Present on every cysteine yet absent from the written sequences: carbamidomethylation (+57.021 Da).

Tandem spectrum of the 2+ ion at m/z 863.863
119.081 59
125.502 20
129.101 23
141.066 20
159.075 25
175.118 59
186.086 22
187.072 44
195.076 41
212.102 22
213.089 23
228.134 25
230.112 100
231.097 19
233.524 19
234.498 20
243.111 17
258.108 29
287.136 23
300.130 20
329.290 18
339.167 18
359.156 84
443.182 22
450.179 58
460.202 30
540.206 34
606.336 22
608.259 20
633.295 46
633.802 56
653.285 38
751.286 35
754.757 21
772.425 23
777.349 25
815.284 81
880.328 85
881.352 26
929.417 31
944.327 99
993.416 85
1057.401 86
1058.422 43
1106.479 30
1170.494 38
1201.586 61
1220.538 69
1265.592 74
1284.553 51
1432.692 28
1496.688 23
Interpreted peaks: 175.118 is y(1) +R, 450.179 is y(3) +CD, 815.284 is y(6) +M[Oxidation]M[Oxidation]A, 944.327 is y(7) +E, 1057.401 is y(8) +L, 1170.494 is y(9) +L, 1284.553 is y(10) +N, 187.072 is b(2) +GE, 258.108 is b(3) +A, 443.182 is b(5) +GQ, 751.286 is y(6)-CH4SO, 880.328 is y(7)-CH4SO, 993.416 is y(8)-CH4SO, 1220.538 is y(10)-CH4SO, 540.206 is b(6)-NH3, 653.285 is b(7)-NH3, 159.075 is a(2), 230.112 is a(3), 300.130 is int. GQN, 1058.422 is y(8) isotope
Candidate peptides:
* GEAGQNLLEM[Oxidation]M[Oxidation]ACDR (99%)
PTMs: oxidation on M10 and oxidation on M11; Elemental formula: C66H111N21O27S3; Theoretical neutral mass: 1725.7120 Da; Matched intensity: 53%; Bond coverage: 9 of 14; Order not fixed by the main ion series: G1-E2, G4-Q5, M10-A12, C13-D14

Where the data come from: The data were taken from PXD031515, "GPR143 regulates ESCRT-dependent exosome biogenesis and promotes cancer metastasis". Taxon: Homo sapiens. Instrument for these spectra: Q Exactive.